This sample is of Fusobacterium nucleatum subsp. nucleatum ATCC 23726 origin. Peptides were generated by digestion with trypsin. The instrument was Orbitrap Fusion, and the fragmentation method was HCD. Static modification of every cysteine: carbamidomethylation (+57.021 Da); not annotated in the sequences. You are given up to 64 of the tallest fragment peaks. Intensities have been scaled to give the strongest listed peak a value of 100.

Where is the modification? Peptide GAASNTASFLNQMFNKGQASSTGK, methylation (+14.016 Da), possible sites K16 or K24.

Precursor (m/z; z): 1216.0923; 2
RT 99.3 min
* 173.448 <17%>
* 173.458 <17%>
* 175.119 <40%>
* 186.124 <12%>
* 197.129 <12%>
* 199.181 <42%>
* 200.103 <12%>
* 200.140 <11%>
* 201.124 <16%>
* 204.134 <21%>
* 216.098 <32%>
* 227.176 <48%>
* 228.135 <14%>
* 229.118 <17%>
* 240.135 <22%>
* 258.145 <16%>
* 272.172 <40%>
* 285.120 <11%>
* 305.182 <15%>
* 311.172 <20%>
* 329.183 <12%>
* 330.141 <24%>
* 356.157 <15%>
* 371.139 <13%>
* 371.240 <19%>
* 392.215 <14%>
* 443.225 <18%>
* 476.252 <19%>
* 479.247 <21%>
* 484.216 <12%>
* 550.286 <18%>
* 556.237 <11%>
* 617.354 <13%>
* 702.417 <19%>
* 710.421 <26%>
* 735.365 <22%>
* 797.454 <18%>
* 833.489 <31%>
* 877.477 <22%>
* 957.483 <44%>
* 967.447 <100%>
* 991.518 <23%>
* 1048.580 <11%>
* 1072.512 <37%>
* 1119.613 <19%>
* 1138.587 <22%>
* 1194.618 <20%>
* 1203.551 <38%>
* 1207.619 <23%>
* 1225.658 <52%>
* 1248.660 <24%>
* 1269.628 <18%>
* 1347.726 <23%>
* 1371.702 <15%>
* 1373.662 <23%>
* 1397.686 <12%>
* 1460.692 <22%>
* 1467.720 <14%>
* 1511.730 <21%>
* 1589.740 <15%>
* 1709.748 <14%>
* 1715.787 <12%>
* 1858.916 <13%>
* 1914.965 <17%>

The modification is placed on K16, which gives GAASNTASFLNQMFNK[Methyl]GQASSTGK. With the modification on K16 there is a fit to y2 at 204.134, y5 at 479.247 and y8 at 735.365; with it on K24 there is not.

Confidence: strong, 90%
Fragment annotation: {"y2": 204.134, "y3": 305.182, "y4": 392.215, "y5": 479.247, "y6": 550.286, "y8": 735.365, "y9": 877.477, "y10": 991.518, "y11": 1138.587, "y12": 1269.628, "y13": 1397.686, "y14": 1511.730, "y17": 1858.916, "b3": 200.103, "y2-18": 186.124, "b6-18": 484.216, "b7-17": 556.237}